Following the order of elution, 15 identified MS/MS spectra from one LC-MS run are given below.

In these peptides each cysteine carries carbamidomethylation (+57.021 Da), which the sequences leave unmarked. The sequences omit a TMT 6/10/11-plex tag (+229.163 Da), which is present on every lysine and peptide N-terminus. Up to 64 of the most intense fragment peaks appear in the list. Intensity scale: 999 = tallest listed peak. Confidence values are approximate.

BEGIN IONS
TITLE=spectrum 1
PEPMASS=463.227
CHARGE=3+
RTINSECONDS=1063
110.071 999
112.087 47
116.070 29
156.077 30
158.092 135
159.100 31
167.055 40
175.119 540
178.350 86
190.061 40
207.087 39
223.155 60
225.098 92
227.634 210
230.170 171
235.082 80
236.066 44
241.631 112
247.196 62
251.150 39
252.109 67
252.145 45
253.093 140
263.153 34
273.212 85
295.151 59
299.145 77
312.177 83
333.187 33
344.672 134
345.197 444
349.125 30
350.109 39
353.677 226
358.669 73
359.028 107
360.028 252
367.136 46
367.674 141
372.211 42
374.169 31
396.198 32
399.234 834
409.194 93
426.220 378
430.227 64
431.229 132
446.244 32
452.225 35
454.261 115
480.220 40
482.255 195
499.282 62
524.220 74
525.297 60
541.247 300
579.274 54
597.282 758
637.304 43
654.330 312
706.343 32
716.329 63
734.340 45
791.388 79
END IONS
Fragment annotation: 175.119 [y1]; 312.177 [y2]; 426.220 [y3]; 541.247 [y4]; 654.330 [y5]; 791.388 [y6]; 396.198 [y6++]; 345.197 [b1]; 482.255 [b2]; 241.631 [b2++]; 597.282 [b3]; 299.145 [b3++]; 734.340 [b4]; 367.674 [b4++]; 158.092 [y1-NH3]; 295.151 [y2-NH3]; 409.194 [y3-NH3]; 524.220 [y4-NH3]; 637.304 [y5-NH3]; 579.274 [b3-H2O]; 716.329 [b4-H2O]; 358.669 [b4-H2O++]; 454.261 [a2]; 706.343 [a4]; 223.155 [internal HL-CO]; 225.098 [internal HD-CO]; 251.150 [internal HL]; 252.109 [internal NH]; 253.093 [internal HD]; 367.136 [internal DNH]; 480.220 [internal HLDN]; 110.071 [imm. H]; 112.087 [imm. R-NH3]; 230.170 [intact tag]
Putative peptide: DHDHLDNHR
P(correct): 99%
Could also be: nothing close
Organism: Homo sapiens
Order not fixed by the main ion series: none

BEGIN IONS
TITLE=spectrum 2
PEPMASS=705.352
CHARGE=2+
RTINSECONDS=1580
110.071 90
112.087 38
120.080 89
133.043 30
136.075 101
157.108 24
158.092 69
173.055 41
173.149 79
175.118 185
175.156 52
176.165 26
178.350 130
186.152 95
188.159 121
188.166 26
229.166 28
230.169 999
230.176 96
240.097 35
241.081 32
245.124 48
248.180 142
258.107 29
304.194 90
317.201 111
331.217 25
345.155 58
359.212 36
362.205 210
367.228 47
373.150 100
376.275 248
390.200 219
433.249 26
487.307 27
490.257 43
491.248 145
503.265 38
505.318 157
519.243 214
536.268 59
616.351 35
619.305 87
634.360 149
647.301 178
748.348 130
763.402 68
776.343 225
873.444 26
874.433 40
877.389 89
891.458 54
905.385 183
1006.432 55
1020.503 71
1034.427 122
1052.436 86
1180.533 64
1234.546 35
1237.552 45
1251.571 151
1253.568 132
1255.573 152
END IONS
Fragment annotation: 376.275 [y1]; 505.318 [y2]; 634.360 [y3]; 763.402 [y4]; 891.458 [y5]; 1020.503 [y6]; 390.200 [b1]; 519.243 [b2]; 647.301 [b3]; 776.343 [b4]; 905.385 [b5]; 1034.427 [b6]; 487.307 [y2-H2O]; 616.351 [y3-H2O]; 873.444 [y5-H2O]; 874.433 [y5-NH3]; 362.205 [a1]; 491.248 [a2]; 619.305 [a3]; 748.348 [a4]; 877.389 [a5]; 1006.432 [a6]; 133.043 [imm. C(cam)]; 230.169 [intact tag]
Putative peptide: CEQEEEK
P(correct): 99%
Could also be: nothing close
Organism: Homo sapiens
Order not fixed by the main ion series: none

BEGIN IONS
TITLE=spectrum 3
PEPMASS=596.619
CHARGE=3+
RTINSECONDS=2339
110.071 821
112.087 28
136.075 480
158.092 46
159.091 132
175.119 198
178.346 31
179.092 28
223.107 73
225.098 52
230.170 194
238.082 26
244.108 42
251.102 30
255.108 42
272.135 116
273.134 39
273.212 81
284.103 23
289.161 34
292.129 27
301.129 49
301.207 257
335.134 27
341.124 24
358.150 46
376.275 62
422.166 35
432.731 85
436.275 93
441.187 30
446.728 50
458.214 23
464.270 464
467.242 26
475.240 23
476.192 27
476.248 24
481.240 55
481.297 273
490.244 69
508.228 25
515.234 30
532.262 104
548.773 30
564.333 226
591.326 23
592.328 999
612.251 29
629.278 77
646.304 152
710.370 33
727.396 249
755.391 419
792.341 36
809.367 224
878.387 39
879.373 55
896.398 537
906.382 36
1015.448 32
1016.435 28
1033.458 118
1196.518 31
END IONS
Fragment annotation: 175.119 [y1]; 289.161 [y2]; 475.240 [y3]; 532.262 [y4]; 646.304 [y5]; 809.367 [y6]; 896.398 [y7]; 1033.458 [y8]; 1196.518 [y9]; 301.207 [b1]; 464.270 [b2]; 592.328 [b3]; 755.391 [b4]; 446.728 [b5++]; 490.244 [b6++]; 158.092 [y1-NH3]; 272.135 [y2-NH3]; 458.214 [y3-NH3]; 515.234 [y4-NH3]; 629.278 [y5-NH3]; 792.341 [y6-NH3]; 878.387 [y7-H2O]; 879.373 [y7-NH3]; 1015.448 [y8-H2O]; 1016.435 [y8-NH3]; 508.228 [y8-H2O++]; 481.240 [b6-H2O++]; 273.212 [a1]; 436.275 [a2]; 564.333 [a3]; 727.396 [a4]; 223.107 [internal SY-CO]; 225.098 [internal HS]; 244.108 [internal GW]; 251.102 [internal SY]; 273.134 [internal YH-CO]; 292.129 [internal YQ]; 301.129 [internal YH]; 335.134 [internal YNG]; 358.150 [internal NGW]; 422.166 [internal SYNG]; 110.071 [imm. H]; 112.087 [imm. R-NH3]; 136.075 [imm. Y]; 159.091 [imm. W]; 230.170 [intact tag]
Putative peptide: AYQYHSYNGWNR
P(correct): 99%
Could also be: nothing close
Organism: Mus musculus
Order not fixed by the main ion series: none

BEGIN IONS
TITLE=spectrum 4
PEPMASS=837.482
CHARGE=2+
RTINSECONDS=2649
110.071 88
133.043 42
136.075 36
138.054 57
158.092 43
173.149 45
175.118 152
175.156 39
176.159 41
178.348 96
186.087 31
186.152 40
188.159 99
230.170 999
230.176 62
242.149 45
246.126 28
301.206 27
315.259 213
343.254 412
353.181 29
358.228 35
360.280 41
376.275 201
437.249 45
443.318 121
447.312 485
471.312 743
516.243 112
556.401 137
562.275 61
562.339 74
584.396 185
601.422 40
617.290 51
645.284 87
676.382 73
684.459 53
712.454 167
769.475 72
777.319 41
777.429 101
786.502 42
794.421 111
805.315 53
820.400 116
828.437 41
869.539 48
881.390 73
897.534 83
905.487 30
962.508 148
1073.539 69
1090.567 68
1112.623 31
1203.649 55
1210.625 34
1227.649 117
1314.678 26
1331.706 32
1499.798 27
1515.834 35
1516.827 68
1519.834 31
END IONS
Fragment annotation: 376.275 [y1]; 447.312 [y2]; 562.339 [y3]; 676.382 [y4]; 777.429 [y5]; 905.487 [y6]; 962.508 [y7]; 1090.567 [y8]; 1203.649 [y9]; 1331.706 [y10]; 343.254 [b1]; 471.312 [b2]; 584.396 [b3]; 712.454 [b4]; 769.475 [b5]; 897.534 [b6]; 1112.623 [b8]; 1227.649 [b9]; 1073.539 [y8-NH3]; 1314.678 [y10-NH3]; 1210.625 [b9-NH3]; 315.259 [a1]; 443.318 [a2]; 556.401 [a3]; 684.459 [a4]; 869.539 [a6]; 158.092 [internal QG-CO]; 186.087 [internal QG]; 242.149 [internal QI]; 230.170 [intact tag]
Putative peptide: LQIQGQTNDAK
P(correct): 99%
Could also be: nothing close
Organism: Homo sapiens
Order not fixed by the main ion series: none

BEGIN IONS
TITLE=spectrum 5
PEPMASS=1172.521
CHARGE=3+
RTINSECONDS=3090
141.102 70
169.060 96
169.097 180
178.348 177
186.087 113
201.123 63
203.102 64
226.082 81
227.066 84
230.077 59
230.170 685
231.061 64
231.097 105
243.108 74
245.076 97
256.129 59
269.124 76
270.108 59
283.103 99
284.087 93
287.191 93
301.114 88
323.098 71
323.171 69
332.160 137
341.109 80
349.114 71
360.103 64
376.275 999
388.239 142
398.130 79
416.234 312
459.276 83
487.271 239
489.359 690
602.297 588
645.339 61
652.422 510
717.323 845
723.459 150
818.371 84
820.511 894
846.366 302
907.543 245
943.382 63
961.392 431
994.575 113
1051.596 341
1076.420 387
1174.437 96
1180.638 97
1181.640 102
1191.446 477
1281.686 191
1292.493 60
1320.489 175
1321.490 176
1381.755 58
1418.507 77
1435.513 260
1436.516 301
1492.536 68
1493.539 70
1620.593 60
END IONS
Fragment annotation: 376.275 [y1]; 489.359 [y2]; 652.422 [y3]; 723.459 [y4]; 820.511 [y5]; 907.543 [y6]; 994.575 [y7]; 1051.596 [y8]; 1180.638 [y9]; 1281.686 [y10]; 287.191 [b1]; 416.234 [b2]; 487.271 [b3]; 602.297 [b4]; 717.323 [b5]; 846.366 [b6]; 961.392 [b7]; 1076.420 [b8]; 1191.446 [b9]; 1320.489 [b10]; 1435.513 [b11]; 1492.536 [b12]; 1620.593 [b13]; 943.382 [b7-H2O]; 388.239 [a2]; 459.276 [a3]; 818.371 [a6]; 1292.493 [a10]; 141.102 [internal PA-CO]; 169.097 [internal PA]; 186.087 [internal GQ]; 201.123 [internal TV]; 203.102 [internal TE-CO]; 227.066 [internal DE-H2O]; 230.077 [internal DN]; 231.061 [internal DD]; 231.097 [internal TE]; 243.108 [internal NQ]; 245.076 [internal DE]; 256.129 [internal SPA]; 301.114 [internal DGQ]; 332.160 [internal PAY]; 360.103 [internal DDE]; 230.170 [intact tag]; 1181.640 [y9 iso1]; 1321.490 [b10 iso1]; 1436.516 [b11 iso1]; 1493.539 [b12 iso1]
Putative peptide: GEADDEDDDEDGQDNQGTVTEGSSPAYLK
P(correct): 99%
Could also be: nothing close
Organism: Homo sapiens
Order not fixed by the main ion series: D14-V19

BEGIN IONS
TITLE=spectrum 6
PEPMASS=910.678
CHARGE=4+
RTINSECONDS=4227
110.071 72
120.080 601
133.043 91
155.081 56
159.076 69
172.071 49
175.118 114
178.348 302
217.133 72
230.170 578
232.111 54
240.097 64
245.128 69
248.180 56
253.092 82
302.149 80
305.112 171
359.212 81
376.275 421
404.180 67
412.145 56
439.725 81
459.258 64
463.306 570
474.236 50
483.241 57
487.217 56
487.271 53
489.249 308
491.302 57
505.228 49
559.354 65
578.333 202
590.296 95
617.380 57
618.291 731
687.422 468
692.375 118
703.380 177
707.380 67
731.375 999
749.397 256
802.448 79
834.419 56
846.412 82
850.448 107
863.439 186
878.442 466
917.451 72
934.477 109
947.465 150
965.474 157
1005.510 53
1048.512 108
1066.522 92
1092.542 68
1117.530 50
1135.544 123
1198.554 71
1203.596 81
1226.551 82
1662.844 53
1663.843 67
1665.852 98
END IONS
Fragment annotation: 376.275 [y1]; 463.306 [y2]; 578.333 [y3]; 692.375 [y4]; 749.397 [y5]; 863.439 [y6]; 934.477 [y7]; 1005.510 [y8]; 1092.542 [y9]; 489.249 [b3]; 618.291 [b4]; 731.375 [b5]; 878.442 [b6]; 965.474 [b7]; 1066.522 [b8]; 1226.551 [b9]; 846.412 [y6-NH3]; 917.451 [y7-NH3]; 947.465 [b7-H2O]; 1048.512 [b8-H2O]; 590.296 [a4]; 703.380 [a5]; 850.448 [a6]; 1198.554 [a9]; 155.081 [internal GP]; 159.076 [internal SA]; 172.071 [internal NG]; 217.133 [internal PF-CO]; 245.128 [internal PF]; 302.149 [internal GPF]; 505.228 [internal DELF]; 120.080 [imm. F]; 133.043 [imm. C(cam)]; 230.170 [intact tag]
Putative peptide: GSDELFSTCVTNGPFIM(+15.99)SSNSASAANGNDSK
P(correct): 99%
Could also be: nothing close
Organism: Homo sapiens
Order not fixed by the main ion series: G1-D3, V10-A22

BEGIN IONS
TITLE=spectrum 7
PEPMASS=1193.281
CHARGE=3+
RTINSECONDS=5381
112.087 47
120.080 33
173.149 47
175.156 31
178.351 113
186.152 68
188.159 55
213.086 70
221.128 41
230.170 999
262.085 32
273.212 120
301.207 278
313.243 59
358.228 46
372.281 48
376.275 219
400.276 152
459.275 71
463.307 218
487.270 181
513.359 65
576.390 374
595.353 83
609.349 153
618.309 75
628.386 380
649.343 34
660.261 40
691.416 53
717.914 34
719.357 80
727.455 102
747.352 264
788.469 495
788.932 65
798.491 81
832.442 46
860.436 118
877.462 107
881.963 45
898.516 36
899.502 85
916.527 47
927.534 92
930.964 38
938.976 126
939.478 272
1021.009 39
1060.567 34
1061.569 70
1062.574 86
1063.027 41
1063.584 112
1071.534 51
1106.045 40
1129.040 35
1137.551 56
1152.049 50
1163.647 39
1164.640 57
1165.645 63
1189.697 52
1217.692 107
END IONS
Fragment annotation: 376.275 [y1]; 463.307 [y2]; 576.390 [y3]; 691.416 [y4]; 788.469 [y5]; 916.527 [y6]; 1164.640 [y8]; 301.207 [b1]; 358.228 [b2]; 487.270 [b3]; 618.309 [b4]; 747.352 [b5]; 860.436 [b6]; 1217.692 [b7]; 609.349 [b7++]; 938.976 [b13++]; 898.516 [y6-H2O]; 899.502 [y6-NH3]; 273.212 [a1]; 459.275 [a3]; 719.357 [a5]; 832.442 [a6]; 1189.697 [a7]; 213.086 [internal PD]; 262.085 [internal TC]; 660.261 [internal PFNGED]; 120.080 [imm. F]; 230.170 [intact tag]; 939.478 [b13++ iso1]; 1165.645 [y8 iso1]
Putative peptide: AGEMELKPFNGEDYTCITFQPDLSK
P(correct): 90%
Could also be: nothing close
Organism: Homo sapiens
Order not fixed by the main ion series: P8-D13, Y14-I17, T18-F19

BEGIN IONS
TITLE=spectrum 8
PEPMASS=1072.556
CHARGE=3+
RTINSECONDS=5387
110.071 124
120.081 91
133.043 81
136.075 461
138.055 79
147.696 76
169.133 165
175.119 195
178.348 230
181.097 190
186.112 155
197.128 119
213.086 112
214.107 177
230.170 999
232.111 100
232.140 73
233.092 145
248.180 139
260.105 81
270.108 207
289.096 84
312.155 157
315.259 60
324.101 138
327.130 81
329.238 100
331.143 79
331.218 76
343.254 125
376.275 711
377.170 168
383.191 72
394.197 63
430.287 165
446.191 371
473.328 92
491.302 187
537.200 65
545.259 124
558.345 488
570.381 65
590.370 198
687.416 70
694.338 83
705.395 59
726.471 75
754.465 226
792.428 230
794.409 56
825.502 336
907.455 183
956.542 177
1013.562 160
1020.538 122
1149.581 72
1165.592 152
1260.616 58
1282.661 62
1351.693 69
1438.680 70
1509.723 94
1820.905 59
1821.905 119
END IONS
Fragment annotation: 175.119 [y1]; 232.140 [y2]; 687.416 [y6]; 1165.592 [y10]; 1351.693 [y12]; 1820.905 [y17]; 331.218 [b1]; 430.287 [b2]; 558.345 [b3]; 754.465 [b5]; 825.502 [b6]; 956.542 [b7]; 1013.562 [b8]; 1282.661 [b11]; 726.471 [a5]; 260.105 [internal AMG]; 270.108 [internal GPD]; 312.155 [internal PVD]; 327.130 [internal GPDG]; 383.191 [internal PDGL]; 136.075 [imm. Y]; 230.170 [intact tag]; 1821.905 [y17 iso1]
Putative peptide: TVQPVAMGPDGLPVDASSVSNNYIQTLGR
P(correct): 99%
Could also be: nothing close
Organism: Homo sapiens
Order not fixed by the main ion series: P4-V5, P9-G11, P13-S17, S18-V19, S20-Y23, I24-L27

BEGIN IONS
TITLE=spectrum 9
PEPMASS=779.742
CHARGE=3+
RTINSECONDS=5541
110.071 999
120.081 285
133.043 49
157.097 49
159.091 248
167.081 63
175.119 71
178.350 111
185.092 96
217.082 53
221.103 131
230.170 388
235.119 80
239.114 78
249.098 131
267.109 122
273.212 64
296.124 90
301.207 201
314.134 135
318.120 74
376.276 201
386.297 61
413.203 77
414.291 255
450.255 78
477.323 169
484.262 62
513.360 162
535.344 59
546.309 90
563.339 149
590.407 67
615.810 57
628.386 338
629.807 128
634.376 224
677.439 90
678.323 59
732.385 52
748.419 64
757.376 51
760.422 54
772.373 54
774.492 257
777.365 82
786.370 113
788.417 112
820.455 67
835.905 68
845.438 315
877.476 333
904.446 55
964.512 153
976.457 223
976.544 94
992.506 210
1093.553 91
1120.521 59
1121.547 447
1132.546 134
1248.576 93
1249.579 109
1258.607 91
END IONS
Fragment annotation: 175.119 [y1]; 484.262 [y4]; 757.376 [y6]; 904.446 [y7]; 1120.521 [y9]; 1248.576 [y11]; 450.255 [b2]; 563.339 [b3]; 634.376 [b4]; 820.455 [b5]; 877.476 [b6]; 976.544 [b7]; 535.344 [a3]; 110.071 [imm. H]; 120.081 [imm. F]; 133.043 [imm. C(cam)]; 159.091 [imm. W]; 230.170 [intact tag]; 1249.579 [y11 iso1]
Putative peptide: YGIAWGVLGASEFCLHTAR
P(correct): 90%
Could also be: nothing close
Organism: Homo sapiens
Order not fixed by the main ion series: Y1-G2, G9-A10, S11-E12, C14-L15, H16-A18

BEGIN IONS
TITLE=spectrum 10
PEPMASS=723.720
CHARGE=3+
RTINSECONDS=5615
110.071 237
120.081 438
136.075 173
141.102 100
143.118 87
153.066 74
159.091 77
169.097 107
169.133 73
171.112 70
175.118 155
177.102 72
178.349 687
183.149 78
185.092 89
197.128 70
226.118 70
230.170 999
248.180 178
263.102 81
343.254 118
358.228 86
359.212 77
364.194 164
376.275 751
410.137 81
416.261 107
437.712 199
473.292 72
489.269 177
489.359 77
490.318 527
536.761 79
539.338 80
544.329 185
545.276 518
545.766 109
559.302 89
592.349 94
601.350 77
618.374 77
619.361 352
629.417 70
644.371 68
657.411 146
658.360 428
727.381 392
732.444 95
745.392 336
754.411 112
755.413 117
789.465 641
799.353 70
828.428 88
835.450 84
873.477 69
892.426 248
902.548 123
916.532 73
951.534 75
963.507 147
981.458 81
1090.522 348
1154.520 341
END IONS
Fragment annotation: 376.275 [y1]; 490.318 [y2]; 619.361 [y3]; 732.444 [y4]; 789.465 [y5]; 902.548 [y6]; 359.212 [b1]; 545.276 [b3]; 658.360 [b4]; 745.392 [b5]; 892.426 [b6]; 1154.520 [b8]; 473.292 [y2-NH3]; 601.350 [y3-H2O]; 727.381 [b5-H2O]; 828.428 [b6-CH4SO]; 1090.522 [b8-CH4SO]; 143.118 [internal IG-CO]; 171.112 [internal IG]; 263.102 [internal FD]; 410.137 [internal M(+15.99)FD]; 489.269 [internal FDLI]; 120.081 [imm. F]; 230.170 [intact tag]
Putative peptide: EADLSM(+15.99)FDLIGLENK
P(correct): 99%
Could also be: nothing close
Organism: Homo sapiens
Order not fixed by the main ion series: A2-D3, F7-D8

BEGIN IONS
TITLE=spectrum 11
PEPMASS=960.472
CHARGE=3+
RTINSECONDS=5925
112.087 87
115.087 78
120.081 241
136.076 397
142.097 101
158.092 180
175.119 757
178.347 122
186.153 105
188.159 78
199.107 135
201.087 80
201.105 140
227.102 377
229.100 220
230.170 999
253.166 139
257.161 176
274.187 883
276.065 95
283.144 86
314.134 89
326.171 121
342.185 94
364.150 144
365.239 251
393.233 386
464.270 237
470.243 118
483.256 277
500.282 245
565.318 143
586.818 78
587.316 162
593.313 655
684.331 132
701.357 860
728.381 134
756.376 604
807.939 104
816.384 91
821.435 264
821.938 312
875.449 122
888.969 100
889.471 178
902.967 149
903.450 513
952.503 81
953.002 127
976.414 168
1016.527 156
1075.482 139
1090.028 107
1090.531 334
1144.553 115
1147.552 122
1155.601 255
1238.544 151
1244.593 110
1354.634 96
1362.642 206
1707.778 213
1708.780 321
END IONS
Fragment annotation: 175.119 [y1]; 274.187 [y2]; 500.282 [y4]; 587.316 [y5]; 701.357 [y6]; 816.384 [y7]; 976.414 [y8]; 1075.482 [y9]; 1238.544 [y10]; 1707.778 [y14]; 393.233 [b1]; 464.270 [b2]; 593.313 [b3]; 756.376 [b4]; 903.450 [b5]; 1016.527 [b6]; 586.818 [b7++]; 821.435 [b11++]; 902.967 [b12++]; 952.503 [b13++]; 1090.028 [b15++]; 158.092 [y1-NH3]; 257.161 [y2-NH3]; 483.256 [y4-NH3]; 684.331 [y6-NH3]; 1155.601 [b7-NH3]; 365.239 [a1]; 565.318 [a3]; 728.381 [a4]; 875.449 [a5]; 199.107 [internal PE-CO]; 201.087 [internal AE]; 201.105 [internal PM-CO]; 227.102 [internal PE]; 229.100 [internal PM]; 276.065 [internal CD]; 314.134 [internal SPE]; 326.171 [internal PEV]; 342.185 [internal PML]; 364.150 [internal AEY]; 470.243 [internal PMLQ]; 112.087 [imm. R-NH3]; 120.081 [imm. F]; 136.076 [imm. Y]; 230.170 [intact tag]; 821.938 [b11++ iso1]; 953.002 [b13++ iso1]; 1708.780 [y14 iso1]
Putative peptide: YAEYFLRPMLQYVCDNSPEVR
P(correct): 99%
Could also be: nothing close
Organism: Homo sapiens
Order not fixed by the main ion series: P8-Q11, P18-E19

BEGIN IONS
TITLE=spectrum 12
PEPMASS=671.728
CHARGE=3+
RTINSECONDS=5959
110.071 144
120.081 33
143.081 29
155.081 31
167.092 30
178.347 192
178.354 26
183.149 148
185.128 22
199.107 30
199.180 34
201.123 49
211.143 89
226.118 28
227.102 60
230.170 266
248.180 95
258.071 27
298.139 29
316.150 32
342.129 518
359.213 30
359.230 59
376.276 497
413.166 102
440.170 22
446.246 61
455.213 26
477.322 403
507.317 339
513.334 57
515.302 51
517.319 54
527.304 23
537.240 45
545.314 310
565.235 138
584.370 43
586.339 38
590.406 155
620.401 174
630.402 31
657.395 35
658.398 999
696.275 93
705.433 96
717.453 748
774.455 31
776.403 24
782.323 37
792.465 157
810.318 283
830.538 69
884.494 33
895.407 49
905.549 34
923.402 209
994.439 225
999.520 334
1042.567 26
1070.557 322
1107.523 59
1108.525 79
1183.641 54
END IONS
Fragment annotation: 376.276 [y1]; 507.317 [y2]; 620.401 [y3]; 717.453 [y4]; 359.230 [y4++]; 830.538 [y5]; 359.213 [b1]; 446.246 [b2]; 545.314 [b3]; 658.398 [b4]; 884.494 [b6]; 999.520 [b7]; 1070.557 [b8]; 1183.641 [b9]; 527.304 [b3-H2O]; 517.319 [a3]; 630.402 [a4]; 1042.567 [a8]; 183.149 [internal LP-CO]; 185.128 [internal AI]; 199.107 [internal PE-CO]; 211.143 [internal LP]; 227.102 [internal PE]; 342.129 [internal PED]; 413.166 [internal PEDA]; 455.213 [internal LPED]; 230.170 [intact tag]
Putative peptide: ESVLPEDAILPLMK
P(correct): 99%
Could also be: nothing close
Order not fixed by the main ion series: P5-E6

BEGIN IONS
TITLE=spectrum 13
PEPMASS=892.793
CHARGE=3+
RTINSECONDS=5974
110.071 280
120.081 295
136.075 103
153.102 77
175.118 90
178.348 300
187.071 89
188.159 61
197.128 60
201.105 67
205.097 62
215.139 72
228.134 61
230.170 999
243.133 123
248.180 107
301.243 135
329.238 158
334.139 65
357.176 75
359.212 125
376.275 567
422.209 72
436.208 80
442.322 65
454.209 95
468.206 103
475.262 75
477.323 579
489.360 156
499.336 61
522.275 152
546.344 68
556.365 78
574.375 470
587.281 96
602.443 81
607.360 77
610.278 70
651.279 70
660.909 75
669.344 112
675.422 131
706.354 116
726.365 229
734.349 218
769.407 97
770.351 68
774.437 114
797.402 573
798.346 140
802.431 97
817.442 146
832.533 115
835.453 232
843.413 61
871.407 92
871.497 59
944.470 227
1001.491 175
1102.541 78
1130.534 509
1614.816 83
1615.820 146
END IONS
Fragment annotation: 376.275 [y1]; 489.360 [y2]; 602.443 [y3]; 832.533 [y5]; 651.279 [b3]; 798.346 [b4]; 468.206 [b5++]; 587.281 [b3-CH4SO]; 734.349 [b4-CH4SO]; 871.407 [b5-CH4SO]; 770.351 [a4]; 110.071 [imm. H]; 120.081 [imm. F]; 136.075 [imm. Y]; 230.170 [intact tag]
Putative peptide: M(+15.99)CNFHYQGFVDSITELLK
P(correct): 90%
Could also be: nothing close
Order not fixed by the main ion series: M1-N3, Y6-I13, T14-E15

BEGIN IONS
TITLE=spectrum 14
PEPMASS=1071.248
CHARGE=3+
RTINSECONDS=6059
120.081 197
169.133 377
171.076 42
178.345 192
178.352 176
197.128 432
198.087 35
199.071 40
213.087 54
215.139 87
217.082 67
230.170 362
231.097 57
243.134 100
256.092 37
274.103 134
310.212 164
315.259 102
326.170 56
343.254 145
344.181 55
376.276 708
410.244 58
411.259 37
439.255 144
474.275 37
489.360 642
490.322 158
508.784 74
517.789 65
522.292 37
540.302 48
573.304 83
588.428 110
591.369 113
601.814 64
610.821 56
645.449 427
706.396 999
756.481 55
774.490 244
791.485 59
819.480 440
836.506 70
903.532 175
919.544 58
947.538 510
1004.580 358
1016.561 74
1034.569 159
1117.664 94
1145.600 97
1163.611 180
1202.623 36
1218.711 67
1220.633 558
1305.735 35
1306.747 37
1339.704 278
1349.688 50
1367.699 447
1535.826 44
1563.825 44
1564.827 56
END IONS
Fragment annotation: 376.276 [y1]; 489.360 [y2]; 588.428 [y3]; 645.449 [y4]; 774.490 [y5]; 903.532 [y6]; 1004.580 [y7]; 1117.664 [y8]; 1218.711 [y9]; 1305.735 [y10]; 1535.826 [y12]; 343.254 [b1]; 490.322 [b2]; 591.369 [b3]; 706.396 [b4]; 819.480 [b5]; 947.538 [b6]; 1034.569 [b7]; 1163.611 [b8]; 1220.633 [b9]; 1367.699 [b10]; 1563.825 [b12]; 756.481 [y5-H2O]; 1016.561 [b7-H2O]; 1145.600 [b8-H2O]; 1202.623 [b9-H2O]; 1349.688 [b10-H2O]; 315.259 [a1]; 791.485 [a5]; 919.544 [a6]; 1339.704 [a10]; 169.133 [internal PV-CO]; 197.128 [internal PV]; 199.071 [internal TD-H2O]; 213.087 [internal ET-H2O]; 215.139 [internal TL]; 217.082 [internal TD]; 231.097 [internal ET]; 243.134 [internal IE]; 256.092 [internal SEG-H2O]; 274.103 [internal SEG]; 310.212 [internal PVI]; 326.170 [internal IET-H2O]; 344.181 [internal IET]; 439.255 [internal PVIE]; 540.302 [internal PVIET]; 120.081 [imm. F]; 230.170 [intact tag]; 1306.747 [y10 iso1]; 1564.827 [b12 iso1]
Putative peptide: IFTDLQSEGFPVIETSTLTEEGVIK
P(correct): 99%
Could also be: nothing close
Organism: Homo sapiens
Order not fixed by the main ion series: P11-V12, E14-T15

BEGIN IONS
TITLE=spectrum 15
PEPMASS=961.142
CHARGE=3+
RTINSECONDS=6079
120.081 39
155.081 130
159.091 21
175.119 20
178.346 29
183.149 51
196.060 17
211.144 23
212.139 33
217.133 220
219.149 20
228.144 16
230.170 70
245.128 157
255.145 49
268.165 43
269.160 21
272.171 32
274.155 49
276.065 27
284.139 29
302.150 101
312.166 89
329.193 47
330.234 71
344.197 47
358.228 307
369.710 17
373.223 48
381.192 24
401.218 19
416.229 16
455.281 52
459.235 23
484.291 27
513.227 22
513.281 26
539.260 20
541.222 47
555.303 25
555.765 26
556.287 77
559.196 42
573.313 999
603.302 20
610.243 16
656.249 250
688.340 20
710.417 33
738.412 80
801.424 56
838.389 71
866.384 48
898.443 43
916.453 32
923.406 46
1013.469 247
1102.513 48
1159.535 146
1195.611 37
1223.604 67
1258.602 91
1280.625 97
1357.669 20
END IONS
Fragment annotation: 175.119 [y1]; 272.171 [y2]; 329.193 [y3]; 573.313 [y5]; 688.340 [y6]; 801.424 [y7]; 401.218 [y7++]; 916.453 [y8]; 1102.513 [y10]; 1159.535 [y11]; 1258.602 [y12]; 1357.669 [y13]; 358.228 [b1]; 455.281 [b2]; 738.412 [b4]; 898.443 [b5]; 1013.469 [b6]; 1223.604 [b8]; 1280.625 [b9]; 255.145 [y2-NH3]; 312.166 [y3-NH3]; 459.235 [y4-NH3]; 556.287 [y5-NH3]; 330.234 [a1]; 710.417 [a4]; 1195.611 [a8]; 155.081 [internal GP]; 183.149 [internal PL-CO]; 211.144 [internal PL]; 217.133 [internal PF-CO]; 245.128 [internal PF]; 268.165 [internal PLG]; 276.065 [internal CD]; 284.139 [internal PW]; 302.150 [internal GPF]; 344.197 [internal PFV]; 381.192 [internal PPW]; 541.222 [internal PPWC]; 559.196 [internal PWCD]; 656.249 [internal PPWCD]; 120.081 [imm. F]; 159.091 [imm. W]; 230.170 [intact tag]
Putative peptide: QPPWCDPLGPFVVGGEDLDPFGPR
P(correct): 99%
Could also be: nothing close
Organism: Homo sapiens
Order not fixed by the main ion series: P3-W4, P7-L8, P10-F11, G15-E16, P20-F21

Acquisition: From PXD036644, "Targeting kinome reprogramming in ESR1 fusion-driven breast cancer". The study's record names Homo sapiens and Mus musculus. The sample: material: patient-derived xenograft tumor; clinical group: ER-positive breast cancer; fraction: 04. The protease here was trypsin. For these measurements the instrument was LTQ Orbitrap and fragmentation was done by HCD.